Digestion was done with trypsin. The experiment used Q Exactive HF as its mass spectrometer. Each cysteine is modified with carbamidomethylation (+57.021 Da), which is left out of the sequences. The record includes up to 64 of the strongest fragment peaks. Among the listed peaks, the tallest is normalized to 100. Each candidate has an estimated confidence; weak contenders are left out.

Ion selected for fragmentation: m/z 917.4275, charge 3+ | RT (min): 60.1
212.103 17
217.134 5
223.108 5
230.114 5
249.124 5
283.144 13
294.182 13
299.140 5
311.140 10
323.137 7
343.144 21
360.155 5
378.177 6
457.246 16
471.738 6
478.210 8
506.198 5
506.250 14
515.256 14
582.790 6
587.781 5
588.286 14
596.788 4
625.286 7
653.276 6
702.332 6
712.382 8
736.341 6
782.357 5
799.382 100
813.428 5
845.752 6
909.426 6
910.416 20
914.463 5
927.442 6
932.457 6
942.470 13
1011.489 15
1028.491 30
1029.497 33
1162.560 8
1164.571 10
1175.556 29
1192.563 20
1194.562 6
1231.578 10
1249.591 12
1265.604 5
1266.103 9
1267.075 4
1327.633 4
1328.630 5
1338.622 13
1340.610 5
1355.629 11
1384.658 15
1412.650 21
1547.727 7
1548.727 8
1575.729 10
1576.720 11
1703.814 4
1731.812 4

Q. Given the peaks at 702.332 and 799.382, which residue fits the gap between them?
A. The peaks are 97.050 apart, matching proline (P) with residue mass 97.053.

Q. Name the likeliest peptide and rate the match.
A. GYPFDRPVTESYYFTQPNMYFK (prob. 0.99)

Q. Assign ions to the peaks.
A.
m/z 212.103: int(PN)
m/z 230.114: int(TQ)
m/z 249.124: int(FT)
m/z 283.144: int(YF-CO)
m/z 294.182: y2
m/z 311.140: int(YF)
m/z 343.144: int(PNM)
m/z 360.155: int(PFD)
m/z 457.246: y3
m/z 588.286: y4
m/z 653.276: int(PNMYF)
m/z 702.332: y5
m/z 712.382: int(PFDRPV)
m/z 736.341: b6
m/z 782.357: y6-NH3
m/z 799.382: y6
m/z 910.416: y7-NH3
m/z 914.463: b8-H2O
m/z 927.442: y7
m/z 932.457: b8
m/z 1028.491: y8
m/z 1029.497: y8 iso1
m/z 1162.560: b10
m/z 1175.556: y9
m/z 1231.578: b11-H2O
m/z 1249.591: b11
m/z 1265.604: y20²⁺
m/z 1266.103: y20²⁺ iso1
m/z 1338.622: y10
m/z 1384.658: a12
m/z 1412.650: b12
m/z 1547.727: a13
m/z 1548.727: a13 iso1
m/z 1575.729: b13
m/z 1576.720: b13 iso1

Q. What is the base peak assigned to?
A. Assignment for m/z 799.382: y6, i.e. the last 6 residues (PNMYFK), charge 1+.

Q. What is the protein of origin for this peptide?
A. Arylphorin-like (LOC113516215, A0ABM3N0F0), residues 653 to 674.

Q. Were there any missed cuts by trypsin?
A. Count: 0.

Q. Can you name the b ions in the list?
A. b6, b8, b10, b11, b12 and b13.